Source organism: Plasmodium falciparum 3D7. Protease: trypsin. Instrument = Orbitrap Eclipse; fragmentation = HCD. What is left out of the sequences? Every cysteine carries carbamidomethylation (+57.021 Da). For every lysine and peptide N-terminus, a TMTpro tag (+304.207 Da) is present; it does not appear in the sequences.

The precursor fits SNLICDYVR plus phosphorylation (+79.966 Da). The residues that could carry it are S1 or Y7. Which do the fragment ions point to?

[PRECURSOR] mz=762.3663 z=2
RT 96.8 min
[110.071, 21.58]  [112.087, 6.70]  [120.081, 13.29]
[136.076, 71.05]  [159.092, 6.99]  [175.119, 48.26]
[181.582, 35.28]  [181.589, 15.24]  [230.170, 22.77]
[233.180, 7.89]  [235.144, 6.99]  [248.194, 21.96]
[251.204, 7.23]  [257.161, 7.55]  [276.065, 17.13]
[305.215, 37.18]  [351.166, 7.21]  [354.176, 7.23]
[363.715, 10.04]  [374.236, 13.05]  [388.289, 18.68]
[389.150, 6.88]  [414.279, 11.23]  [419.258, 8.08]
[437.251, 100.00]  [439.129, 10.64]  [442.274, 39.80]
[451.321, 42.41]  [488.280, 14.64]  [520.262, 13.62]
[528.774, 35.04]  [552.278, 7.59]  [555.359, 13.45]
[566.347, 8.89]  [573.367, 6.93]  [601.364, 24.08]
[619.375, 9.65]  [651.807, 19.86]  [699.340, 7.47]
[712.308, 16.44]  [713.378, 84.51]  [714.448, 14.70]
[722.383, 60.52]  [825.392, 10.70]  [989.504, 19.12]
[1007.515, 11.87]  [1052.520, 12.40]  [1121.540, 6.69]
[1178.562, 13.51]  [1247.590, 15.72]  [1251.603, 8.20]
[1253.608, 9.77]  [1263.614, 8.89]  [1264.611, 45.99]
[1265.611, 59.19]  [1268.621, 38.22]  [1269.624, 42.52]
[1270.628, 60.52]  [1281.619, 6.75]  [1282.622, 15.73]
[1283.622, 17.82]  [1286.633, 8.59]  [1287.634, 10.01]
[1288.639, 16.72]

Result: site S1, S[Phospho]NLICDYVR. y3 at 437.251, y5 at 712.308 and y8 at 1052.520 will fit S1 but will not fit Y7.

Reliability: 0.99
Annotation: immonium R-NH3 112.087 | immonium Y 136.076 | y1 175.119 | y2-NH3 257.161 | intact tag 305.215 | int ICD 389.150 | y3 437.251 | int CDY 439.129 | b2-H3PO4 488.280 | y4 552.278 | b3-H3PO4 601.364 | b3 699.340 | y5 712.308 | precursor-H3PO4²⁺ 713.378 | b4-H3PO4 714.448 | y6 825.392 | b6-H3PO4 989.504 | y8 1052.520